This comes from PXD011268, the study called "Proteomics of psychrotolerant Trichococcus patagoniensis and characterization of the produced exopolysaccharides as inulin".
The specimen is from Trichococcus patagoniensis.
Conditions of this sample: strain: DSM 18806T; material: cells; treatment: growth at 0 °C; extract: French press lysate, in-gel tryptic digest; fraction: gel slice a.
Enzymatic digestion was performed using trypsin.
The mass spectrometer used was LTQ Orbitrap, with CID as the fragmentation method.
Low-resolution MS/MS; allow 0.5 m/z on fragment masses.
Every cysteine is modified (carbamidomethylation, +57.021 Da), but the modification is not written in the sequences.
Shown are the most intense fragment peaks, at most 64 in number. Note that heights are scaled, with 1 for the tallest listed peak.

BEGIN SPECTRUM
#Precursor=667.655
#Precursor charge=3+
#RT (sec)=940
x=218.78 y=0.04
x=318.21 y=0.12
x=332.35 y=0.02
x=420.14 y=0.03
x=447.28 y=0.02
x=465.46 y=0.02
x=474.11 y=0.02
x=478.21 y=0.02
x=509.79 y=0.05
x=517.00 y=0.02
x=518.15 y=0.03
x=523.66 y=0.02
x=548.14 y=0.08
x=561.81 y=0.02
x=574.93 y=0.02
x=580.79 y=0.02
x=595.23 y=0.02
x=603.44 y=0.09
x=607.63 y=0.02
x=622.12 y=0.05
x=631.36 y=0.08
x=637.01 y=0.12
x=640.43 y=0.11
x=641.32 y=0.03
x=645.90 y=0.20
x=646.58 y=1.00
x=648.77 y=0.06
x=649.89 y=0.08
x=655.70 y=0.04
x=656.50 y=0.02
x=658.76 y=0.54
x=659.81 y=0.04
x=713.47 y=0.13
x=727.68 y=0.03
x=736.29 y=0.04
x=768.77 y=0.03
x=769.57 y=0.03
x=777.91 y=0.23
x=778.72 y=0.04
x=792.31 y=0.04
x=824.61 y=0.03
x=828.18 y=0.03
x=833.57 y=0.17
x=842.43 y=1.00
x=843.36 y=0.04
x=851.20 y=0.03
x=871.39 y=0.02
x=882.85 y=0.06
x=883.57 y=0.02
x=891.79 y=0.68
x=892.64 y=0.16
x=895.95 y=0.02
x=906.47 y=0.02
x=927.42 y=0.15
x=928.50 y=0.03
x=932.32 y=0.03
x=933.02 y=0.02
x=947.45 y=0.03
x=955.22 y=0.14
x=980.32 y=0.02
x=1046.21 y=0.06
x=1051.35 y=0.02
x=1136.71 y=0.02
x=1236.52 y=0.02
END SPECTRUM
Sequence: M(ox)AVEETGRGVYEDKCIK (prob. 0.99)
Cleavages seen: 10 of 16 | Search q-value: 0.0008 | Protein: Aldehyde-alcohol dehydrogenase (C8U37_1337, A0A2T5I843) | Taxon: Trichococcus patagoniensis | Order not fixed by the main ion series: T6-G9, E12-D13, C15-K17
Interpreted peaks: 842.43: y(14) 2+, 891.79: y(15) 2+, 777.91: y(13) 2+, 833.57: y(14)-H2O 2+ or y(14)-NH3 2+, 927.42: y(16) 2+, 955.22: y(7), 713.47: y(12) 2+, 318.21: b(3), 548.14: y(4), 1046.21: b(10), 218.78: b(2), 792.31: y(6), 420.14: y(3), 474.11: b(9) 2+, 478.21: y(7) 2+